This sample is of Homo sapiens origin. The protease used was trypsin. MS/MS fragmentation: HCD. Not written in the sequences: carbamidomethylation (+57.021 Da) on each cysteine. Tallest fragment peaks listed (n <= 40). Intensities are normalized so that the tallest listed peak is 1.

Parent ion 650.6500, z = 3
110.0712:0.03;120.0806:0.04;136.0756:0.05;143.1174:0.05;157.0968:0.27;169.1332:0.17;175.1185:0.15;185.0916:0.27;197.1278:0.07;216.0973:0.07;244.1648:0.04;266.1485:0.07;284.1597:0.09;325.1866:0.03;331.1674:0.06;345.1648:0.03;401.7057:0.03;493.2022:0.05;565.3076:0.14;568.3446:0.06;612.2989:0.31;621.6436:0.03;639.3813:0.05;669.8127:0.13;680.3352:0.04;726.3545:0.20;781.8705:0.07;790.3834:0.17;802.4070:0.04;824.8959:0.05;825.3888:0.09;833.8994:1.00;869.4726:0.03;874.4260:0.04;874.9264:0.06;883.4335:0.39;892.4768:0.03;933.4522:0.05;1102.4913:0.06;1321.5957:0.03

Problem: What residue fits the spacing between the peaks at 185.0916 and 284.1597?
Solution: gap=99.0681; residue=valine (V); residue mass=99.0684

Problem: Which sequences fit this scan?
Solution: SPVSQLDCLNRDNYIR
Reliability: 0.99

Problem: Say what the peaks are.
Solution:
imm Y: 136.0756
a_2+: 157.0968
internal-PV-CO: 169.1332
y_1+: 175.1185
b_2+: 185.0916
internal-PV: 197.1278
internal-SQ: 216.0973
b_3-H2O+: 266.1485
b_3+: 284.1597
y_4+: 565.3076
y_9++: 612.2989
y_15+++: 621.6436
y_10++: 669.8127
y_5+: 680.3352
y_11++: 726.3545
y_12-NH3++: 781.8705
y_12++: 790.3834
y_13-H2O++: 824.8959
y_13-NH3++: 825.3888
y_13++: 833.8994
y_14-H2O++: 874.4260
y_14-NH3++: 874.9264
y_14++: 883.4335
y_7-NH3+: 933.4522
y_10-NH3+: 1321.5957